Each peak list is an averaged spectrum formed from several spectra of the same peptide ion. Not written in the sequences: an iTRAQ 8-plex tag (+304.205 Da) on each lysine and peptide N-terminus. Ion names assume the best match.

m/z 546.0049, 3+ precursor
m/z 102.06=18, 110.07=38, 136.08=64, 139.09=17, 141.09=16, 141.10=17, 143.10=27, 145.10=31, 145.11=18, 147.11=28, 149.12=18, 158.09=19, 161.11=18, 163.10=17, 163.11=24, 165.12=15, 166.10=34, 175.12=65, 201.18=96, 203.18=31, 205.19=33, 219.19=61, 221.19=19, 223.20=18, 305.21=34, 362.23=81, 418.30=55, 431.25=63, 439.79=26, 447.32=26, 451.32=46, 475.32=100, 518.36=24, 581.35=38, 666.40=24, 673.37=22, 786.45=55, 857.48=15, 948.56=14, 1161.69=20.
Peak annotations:
y1 +R 175.12
y5++ 439.79
y8 +PAD 1161.69
y8++ 581.35
b1 +G 362.23
b2 +I 475.32
y1-NH3 158.09
a2 447.32
whole tag 305.21
Rank 1: GIPADKISAR, 90%
Bond coverage: 4 of 9
Source protein: Outer membrane protein A (ompA, P0A910)

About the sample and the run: Material from Escherichia coli was analysed. Fragmentation used: HCD.